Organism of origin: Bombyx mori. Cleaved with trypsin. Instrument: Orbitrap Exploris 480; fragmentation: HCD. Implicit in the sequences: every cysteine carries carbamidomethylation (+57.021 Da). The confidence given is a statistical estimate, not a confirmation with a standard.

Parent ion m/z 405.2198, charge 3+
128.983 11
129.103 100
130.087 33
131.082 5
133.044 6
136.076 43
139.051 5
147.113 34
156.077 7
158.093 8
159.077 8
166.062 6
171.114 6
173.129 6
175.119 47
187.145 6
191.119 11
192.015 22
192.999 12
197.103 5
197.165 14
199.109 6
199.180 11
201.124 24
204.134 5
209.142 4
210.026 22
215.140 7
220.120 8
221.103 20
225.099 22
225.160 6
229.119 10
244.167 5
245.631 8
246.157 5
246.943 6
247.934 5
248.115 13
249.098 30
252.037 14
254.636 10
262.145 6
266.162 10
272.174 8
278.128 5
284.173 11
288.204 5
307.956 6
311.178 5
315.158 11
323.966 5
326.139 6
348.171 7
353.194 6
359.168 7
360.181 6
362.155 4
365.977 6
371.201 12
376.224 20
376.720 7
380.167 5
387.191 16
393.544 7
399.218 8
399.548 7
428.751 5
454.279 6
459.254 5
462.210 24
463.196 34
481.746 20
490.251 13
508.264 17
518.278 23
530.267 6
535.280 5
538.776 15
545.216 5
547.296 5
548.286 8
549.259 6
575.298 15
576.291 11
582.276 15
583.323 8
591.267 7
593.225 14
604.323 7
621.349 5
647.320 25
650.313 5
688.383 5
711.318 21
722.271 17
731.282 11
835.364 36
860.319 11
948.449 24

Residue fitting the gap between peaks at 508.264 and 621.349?
Difference 113.085, in line with leucine or isoleucine (L/I) (residue mass 113.084).

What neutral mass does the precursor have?
1212.638 Da, the result of (m/z minus 1.00728) times 3.

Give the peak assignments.
y(1) +K: 147.11
y(2) +H: 284.17
y(3) +S: 371.20
y(4) +H: 508.26
y(4)++: 254.64
y(5) +I: 621.35
y(5)++: 311.18
y(1)-H2O: 129.10
y(1)-NH3: 130.09
y(2)-H2O: 266.16
y(3)-H2O: 353.19
y(4)-H2O: 490.25
y(4)-H2O++: 245.63
y(5)-NH3: 604.32
b(2)-H2O: 248.12
b(2)-NH3: 249.10
b(3)-NH3: 348.17
b(4)-H2O: 462.21
b(4)-NH3: 463.20
b(5)-H2O: 575.30
b(6)-H2O: 688.38
precursor-H2O+++: 399.22
precursor-NH3+++: 399.55
internal HSH: 362.16

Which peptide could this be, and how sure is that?
QHVDLIHSHK
Confidence in the match: 0.99

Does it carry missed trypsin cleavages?
No, none.

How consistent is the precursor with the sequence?
Theoretical m/z 405.2194; mass error +1.0 ppm.

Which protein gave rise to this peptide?
NIPSNAP protein (Q2F671), residues 81 to 90; number of other genes with the same peptide: 1.

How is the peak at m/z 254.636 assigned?
At m/z 254.636: y(4)++, corresponding to the last 4 residues (HSHK), charge 2+.